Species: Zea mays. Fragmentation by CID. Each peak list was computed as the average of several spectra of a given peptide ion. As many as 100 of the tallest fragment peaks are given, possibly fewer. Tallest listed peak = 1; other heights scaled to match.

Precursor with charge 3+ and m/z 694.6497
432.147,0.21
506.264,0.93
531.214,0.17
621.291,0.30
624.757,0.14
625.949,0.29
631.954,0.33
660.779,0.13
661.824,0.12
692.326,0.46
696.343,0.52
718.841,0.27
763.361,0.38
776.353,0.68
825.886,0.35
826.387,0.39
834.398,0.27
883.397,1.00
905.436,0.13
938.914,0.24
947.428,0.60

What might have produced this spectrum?
GMQDVDDRPYAAAADPFSR
Chance of being right: 99%
Competing matches: none found

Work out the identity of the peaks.
y16^2 (883.397) | y4 (506.264) | y14^2 (776.353) | y17^2 (947.428) | y6 (692.326) | y15^2 isotope (826.387) | y7 (763.361) | y15^2 (825.886) | y17^3 (631.954) | y5 (621.291) | y13^2 (718.841) | y8 (834.398) | y17-17^2 (938.914) | b4 (432.147) | b5 (531.214) | b11^2 (624.757) | y9 (905.436)